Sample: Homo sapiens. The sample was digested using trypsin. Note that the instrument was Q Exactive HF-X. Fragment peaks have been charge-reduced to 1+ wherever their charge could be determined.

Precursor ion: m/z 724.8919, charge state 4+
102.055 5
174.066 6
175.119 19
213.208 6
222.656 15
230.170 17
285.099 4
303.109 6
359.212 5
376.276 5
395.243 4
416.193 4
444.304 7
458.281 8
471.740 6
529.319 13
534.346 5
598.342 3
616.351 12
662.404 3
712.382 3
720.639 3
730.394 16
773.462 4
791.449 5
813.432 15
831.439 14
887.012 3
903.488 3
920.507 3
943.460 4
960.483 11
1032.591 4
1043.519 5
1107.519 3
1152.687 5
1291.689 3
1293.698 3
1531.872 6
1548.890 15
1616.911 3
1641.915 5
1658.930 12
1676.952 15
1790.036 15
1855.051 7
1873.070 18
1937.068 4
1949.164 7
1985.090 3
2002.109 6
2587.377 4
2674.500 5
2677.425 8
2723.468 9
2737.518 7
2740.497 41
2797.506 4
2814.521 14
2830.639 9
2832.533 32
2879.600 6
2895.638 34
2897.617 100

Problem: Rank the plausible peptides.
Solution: [TMT6plex]-EVASNTEM[Oxidation]IQTSK[TMT6plex]TEITDLRR (0.99)

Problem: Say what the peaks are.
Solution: immonium E = 102.06; y1 = 175.12; y3^2 = 222.66; tag ion = 230.17; b1 = 359.21; y3 = 444.30; b2 = 458.28; b3 = 529.32; b4-H2O = 598.34; b4 = 616.35; b5-H2O = 712.38; p-NH3^4 = 720.64; b5 = 730.39; y6 = 773.46; b6-H2O = 813.43; b6 = 831.44; y13-NH3^2 = 887.01; b7-NH3 = 943.46; b7 = 960.48; b8-CH4SO = 1043.52; b8 = 1107.52; y11-NH3 = 1531.87; y11 = 1548.89; y12-H2O = 1658.93; y12 = 1676.95; y13 = 1790.04; y14-CH4SO = 1873.07; y14 = 1937.07; y15-CH4SO = 2002.11

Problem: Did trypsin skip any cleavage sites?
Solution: missed=2; after K13 and R20.

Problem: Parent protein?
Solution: Keratin, type I cytoskeletal 15 (KRT15, P19012), residues 307 to 327.

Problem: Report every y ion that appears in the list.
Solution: y1, y3, y6, y11, y12, y13 and y14.

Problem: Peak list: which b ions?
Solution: b1, b2, b3, b4, b5, b6, b7 and b8.